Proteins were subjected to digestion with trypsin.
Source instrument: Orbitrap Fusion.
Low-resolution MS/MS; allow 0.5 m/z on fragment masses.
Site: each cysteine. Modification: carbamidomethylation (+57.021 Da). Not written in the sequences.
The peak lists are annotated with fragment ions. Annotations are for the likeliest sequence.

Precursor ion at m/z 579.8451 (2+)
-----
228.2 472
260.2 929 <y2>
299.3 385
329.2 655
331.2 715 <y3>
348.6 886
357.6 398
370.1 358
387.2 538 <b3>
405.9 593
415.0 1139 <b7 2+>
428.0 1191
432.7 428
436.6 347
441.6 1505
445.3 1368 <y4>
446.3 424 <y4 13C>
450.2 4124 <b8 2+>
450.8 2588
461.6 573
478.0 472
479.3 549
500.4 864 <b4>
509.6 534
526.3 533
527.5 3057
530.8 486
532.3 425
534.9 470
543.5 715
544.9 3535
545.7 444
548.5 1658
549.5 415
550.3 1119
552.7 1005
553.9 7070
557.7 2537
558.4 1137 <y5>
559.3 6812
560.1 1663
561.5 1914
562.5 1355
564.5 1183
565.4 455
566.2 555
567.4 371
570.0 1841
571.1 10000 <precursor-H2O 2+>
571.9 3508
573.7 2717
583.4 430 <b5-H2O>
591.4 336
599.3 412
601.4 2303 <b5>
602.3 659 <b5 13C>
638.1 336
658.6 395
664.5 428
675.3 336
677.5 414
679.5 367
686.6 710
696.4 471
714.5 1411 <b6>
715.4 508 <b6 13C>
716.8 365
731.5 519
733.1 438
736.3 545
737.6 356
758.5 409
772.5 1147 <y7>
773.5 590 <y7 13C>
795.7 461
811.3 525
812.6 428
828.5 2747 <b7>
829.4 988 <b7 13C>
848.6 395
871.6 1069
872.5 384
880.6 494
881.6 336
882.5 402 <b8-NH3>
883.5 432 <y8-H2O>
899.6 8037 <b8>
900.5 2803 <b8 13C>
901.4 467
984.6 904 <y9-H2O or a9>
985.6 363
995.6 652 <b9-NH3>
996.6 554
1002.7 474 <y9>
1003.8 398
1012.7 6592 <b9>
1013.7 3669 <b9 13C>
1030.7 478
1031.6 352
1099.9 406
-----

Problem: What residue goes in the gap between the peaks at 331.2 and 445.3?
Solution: A residue mass of 114.0, that of asparagine (N), matches the observed gap of 114.1.

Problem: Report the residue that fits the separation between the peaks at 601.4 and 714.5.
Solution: Peak-to-peak difference 113.1; matches leucine or isoleucine (L/I), residue mass 113.1.

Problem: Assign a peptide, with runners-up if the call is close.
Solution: RTELTLNALK (99%)

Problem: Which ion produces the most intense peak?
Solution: The peak at m/z 571.1 comes from precursor-H2O 2+, that is, the whole peptide after loss of water.

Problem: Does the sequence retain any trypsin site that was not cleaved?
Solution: 1 missed, following R1.

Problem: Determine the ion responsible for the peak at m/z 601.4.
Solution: The m/z 601.4 peak is b5, meaning the first 5 residues (RTELT), charge 1+.